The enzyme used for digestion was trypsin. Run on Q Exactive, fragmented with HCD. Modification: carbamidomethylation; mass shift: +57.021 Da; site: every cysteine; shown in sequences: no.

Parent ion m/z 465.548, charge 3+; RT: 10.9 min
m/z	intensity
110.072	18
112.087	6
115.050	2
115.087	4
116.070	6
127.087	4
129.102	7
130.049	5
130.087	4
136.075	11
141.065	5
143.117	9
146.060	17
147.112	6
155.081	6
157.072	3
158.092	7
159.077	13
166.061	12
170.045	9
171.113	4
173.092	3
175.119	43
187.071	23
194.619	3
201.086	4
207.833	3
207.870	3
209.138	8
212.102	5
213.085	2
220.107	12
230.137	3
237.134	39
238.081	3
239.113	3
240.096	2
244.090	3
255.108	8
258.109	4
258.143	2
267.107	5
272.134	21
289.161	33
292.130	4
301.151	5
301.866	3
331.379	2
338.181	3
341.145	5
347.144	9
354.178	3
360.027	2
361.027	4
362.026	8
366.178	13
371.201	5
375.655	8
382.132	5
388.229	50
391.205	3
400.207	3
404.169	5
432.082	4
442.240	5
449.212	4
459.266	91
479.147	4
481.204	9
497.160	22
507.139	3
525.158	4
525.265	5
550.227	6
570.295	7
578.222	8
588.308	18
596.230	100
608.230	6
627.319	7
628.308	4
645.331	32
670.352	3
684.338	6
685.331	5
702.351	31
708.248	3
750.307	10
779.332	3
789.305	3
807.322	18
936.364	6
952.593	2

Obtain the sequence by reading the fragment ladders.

With m/z 465.548 and charge 3+, the precursor has a neutral mass of 1393.622 Da.

y ladder, read from the C-terminal end, beginning with water plus a proton (19.018):
y1 175.119: +156.101 = R
y2 289.161: +114.042 = N
y3 388.229: +99.068 = V
y4 459.266: +71.037 = A
y5 588.308: +129.042 = E
y6 645.331: +57.023 = G
y7 702.351: +57.020 = G
Gap from the last y ion to MH+: 692.28 = unidentified residues

b series read N-terminus first; origin at a proton (1.007):
b2 237.134: +236.127 = maybe H + V; order not shown
b3 366.178: +129.044 = E
b4 481.204: +115.026 = D
b5 596.230: +115.026 = D
b7 750.307: +154.077 = maybe G + P; order not shown
b8 807.322: +57.015 = G
b9 936.364: +129.042 = E

Across the two ladders, b 596.230 to the complement of y 702.351: 97.06 = P

That gives (236.127 Da)EDDPGGEAVNR; these steps do not settle the rest.

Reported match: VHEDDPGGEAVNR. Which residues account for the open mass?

236.127 Da is VH, whose residues add up to 236.127.
Its calculated mass is 1393.622 Da, and the precursor gives 1393.622.

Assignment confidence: very strong, 99%
Interpreted peaks: 175.119: y1, 289.161: y2, 388.229: y3, 194.619: y3++, 459.266: y4, 230.137: y4++, 588.308: y5, 645.331: y6, 702.351: y7, 400.207: y8++, 237.134: b2, 366.178: b3, 481.204: b4, 596.230: b5, 347.144: b6++, 750.307: b7, 375.655: b7++, 807.322: b8, 404.169: b8++, 936.364: b9, 158.092: y1-NH3, 272.134: y2-NH3, 371.201: y3-NH3, 442.240: y4-NH3, 570.295: y5-H2O, 627.319: y6-H2O, 628.308: y6-NH3, 684.338: y7-H2O, 685.331: y7-NH3, 391.205: y8-H2O++, 578.222: b5-H2O, 209.138: a2, 338.181: a3, 779.332: a8, 115.050: internal-GG, 127.087: internal-PG-CO, 143.117: internal-AV-CO, 155.081: internal-PG, 159.077: internal-GE-CO, 171.113: internal-AV, 173.092: internal-EA-CO, 187.071: internal-GE, 201.086: internal-EA, 212.102: internal-PGG, 213.085: internal-DP, 239.113: internal-HE-CO, 240.096: internal-GEA-H2O, 244.090: internal-GGE, 258.109: internal-GEA, 267.107: internal-HE, 341.145: internal-PGGE, 382.132: internal-HED, 497.160: internal-HEDD, 110.072: immonium H, 112.087: immonium R-NH3